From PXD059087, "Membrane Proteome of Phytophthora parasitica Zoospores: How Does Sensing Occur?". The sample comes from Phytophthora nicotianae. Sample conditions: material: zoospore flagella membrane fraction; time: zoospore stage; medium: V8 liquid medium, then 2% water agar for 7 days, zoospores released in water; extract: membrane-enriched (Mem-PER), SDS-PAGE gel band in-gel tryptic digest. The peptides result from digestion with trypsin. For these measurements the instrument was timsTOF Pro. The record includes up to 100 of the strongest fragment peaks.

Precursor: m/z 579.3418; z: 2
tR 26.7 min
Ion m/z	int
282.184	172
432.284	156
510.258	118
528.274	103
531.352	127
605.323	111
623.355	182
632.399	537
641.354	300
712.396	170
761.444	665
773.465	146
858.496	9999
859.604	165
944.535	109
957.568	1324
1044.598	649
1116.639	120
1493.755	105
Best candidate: LSVPETVTLAK
Probability: 0.99
Molecular formula: C52H92N12O17 | Precursor error: -1.1 ppm | Matched intensity: 91% | Bonds covered: 7 of 10 | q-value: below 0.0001 | Observed mass: 1156.669 Da | Order not fixed by the main ion series: T8-K11
Fragment matches: [(432.284, "y4"), (531.352, "y5"), (632.399, "y6"), (761.444, "y7"), (858.496, "y8"), (957.568, "y9"), (1044.598, "y10"), (282.184, "b3-H2O"), (641.354, "int. PETVTL")]